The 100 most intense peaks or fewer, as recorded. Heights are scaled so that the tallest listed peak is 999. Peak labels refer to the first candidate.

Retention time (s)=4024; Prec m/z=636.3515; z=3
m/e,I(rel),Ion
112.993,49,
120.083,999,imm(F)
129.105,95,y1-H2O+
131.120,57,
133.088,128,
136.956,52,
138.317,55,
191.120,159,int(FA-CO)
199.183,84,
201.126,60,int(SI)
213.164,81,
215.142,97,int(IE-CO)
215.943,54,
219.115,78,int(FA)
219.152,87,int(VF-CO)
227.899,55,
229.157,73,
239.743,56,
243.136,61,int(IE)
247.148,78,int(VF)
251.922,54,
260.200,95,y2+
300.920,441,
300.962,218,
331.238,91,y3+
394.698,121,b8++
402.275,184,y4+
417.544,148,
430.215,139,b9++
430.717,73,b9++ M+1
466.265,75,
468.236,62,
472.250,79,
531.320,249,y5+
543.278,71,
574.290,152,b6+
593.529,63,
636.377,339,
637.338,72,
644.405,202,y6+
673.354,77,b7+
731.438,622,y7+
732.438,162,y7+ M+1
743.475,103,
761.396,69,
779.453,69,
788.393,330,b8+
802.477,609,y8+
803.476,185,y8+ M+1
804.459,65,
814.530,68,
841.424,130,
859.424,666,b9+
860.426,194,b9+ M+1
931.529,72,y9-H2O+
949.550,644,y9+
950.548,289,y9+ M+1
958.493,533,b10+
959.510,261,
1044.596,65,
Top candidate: KDATASVDAVFASIEAALK - high, 99%
PTMs: none; Elemental formula: C84H139N21O29; Calculated mass: 1906.0048 Da; Backbone bonds with an ion: 12 of 18; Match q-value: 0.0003; Protein match: DNA-binding protein HU (KII88_07705, A0AB35G0M5); Stretches of unproven order: K1-S6, L18-K19

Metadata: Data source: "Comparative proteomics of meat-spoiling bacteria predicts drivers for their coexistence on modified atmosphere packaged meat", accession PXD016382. The sample: material: bacterial cells; medium: meat simulation medium; time: exponential growth phase. The enzyme used for digestion was trypsin. Peptides were fragmented with HCD and the spectra were recorded on Q Exactive HF-X.